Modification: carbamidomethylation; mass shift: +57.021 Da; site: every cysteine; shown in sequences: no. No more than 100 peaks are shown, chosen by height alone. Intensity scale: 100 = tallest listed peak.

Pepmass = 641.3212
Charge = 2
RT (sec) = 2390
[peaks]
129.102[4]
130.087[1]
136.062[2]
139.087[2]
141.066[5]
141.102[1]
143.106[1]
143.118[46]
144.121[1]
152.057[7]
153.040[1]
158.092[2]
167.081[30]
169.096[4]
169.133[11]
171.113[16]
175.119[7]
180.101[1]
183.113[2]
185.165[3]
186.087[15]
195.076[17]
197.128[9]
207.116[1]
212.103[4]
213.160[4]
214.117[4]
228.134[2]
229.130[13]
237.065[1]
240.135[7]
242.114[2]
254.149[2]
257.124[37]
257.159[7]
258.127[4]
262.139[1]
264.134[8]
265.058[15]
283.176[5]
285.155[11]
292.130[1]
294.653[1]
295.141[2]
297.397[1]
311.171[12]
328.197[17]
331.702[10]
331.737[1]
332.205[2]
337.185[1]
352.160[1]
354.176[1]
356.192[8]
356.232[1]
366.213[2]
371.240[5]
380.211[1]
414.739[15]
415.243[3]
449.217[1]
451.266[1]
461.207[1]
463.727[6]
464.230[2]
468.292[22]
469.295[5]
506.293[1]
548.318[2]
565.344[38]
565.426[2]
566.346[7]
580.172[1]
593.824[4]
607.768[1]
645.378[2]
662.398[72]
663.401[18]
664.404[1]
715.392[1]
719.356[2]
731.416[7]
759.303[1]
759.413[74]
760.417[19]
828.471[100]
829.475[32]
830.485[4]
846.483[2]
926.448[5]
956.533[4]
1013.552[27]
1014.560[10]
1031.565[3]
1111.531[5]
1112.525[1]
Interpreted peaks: 141.102 = AP-CO internal, 143.118 = a2, 144.121 = a2 iso1, 158.092 = y1-NH3, 169.096 = AP internal, 169.133 = PV-CO internal, 171.113 = b2, 175.119 = y1, 186.087 = GGA internal, 197.128 = PV internal, 214.117 = VGG internal, 228.134 = b3, 237.065 = PS[+79.9663]-CO internal, 257.159 = y2-NH3, 265.058 = PS[+79.9663] internal, 285.155 = b4, 328.197 = a5, 331.702 = y6++, 332.205 = y6++ iso1, 356.192 = b5, 366.213 = y7-H3PO4++, 371.240 = y3, 414.739 = y8-H3PO4++, 415.243 = y8-H3PO4++ iso1, 451.266 = y4-NH3, 463.727 = y8++, 464.230 = y8++ iso1, 468.292 = y4, 469.295 = y4 iso1, 548.318 = y5-NH3, 565.344 = y5, 566.346 = y5 iso1, 662.398 = y6, 663.401 = y6 iso1, 664.404 = y6 iso2, 731.416 = y7-H3PO4, 828.471 = y8-H3PO4, 829.475 = y8-H3PO4 iso1, 830.485 = y8-H3PO4 iso2, 926.448 = y8, 956.533 = y10-H3PO4, 1013.552 = y11-H3PO4, 1014.560 = y11-H3PO4 iso1, 1111.531 = y11, 1112.525 = y11 iso1
Shortlist:
  AVGGAPS[+79.9663]PPPPVR - very high, 99%
Chemical formula: C54H89N16O18P | Precursor mass error: +0.0 ppm | Intensity explained: 66% | Cleavages seen: 9 of 12 | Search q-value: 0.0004 | Protein match: TBC1 domain family member 10B (Tbc1d10b, Q8BHL3) | Organism: Mus musculus | Order not shown by the fragments: A1-V2, P6-S7, P11-V12

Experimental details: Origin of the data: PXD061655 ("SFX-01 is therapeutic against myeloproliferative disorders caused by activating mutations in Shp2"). The biological material was derived from Mus musculus. Sample conditions: material: CD11b+ myeloid bone marrow cells; genotype: Ptpn11 D61G heterozygous; time: 2 h; medium: serum-free medium; extract: TiO2-enriched phosphopeptides. Digestion of the proteins employed trypsin. Spectrometer: Q Exactive.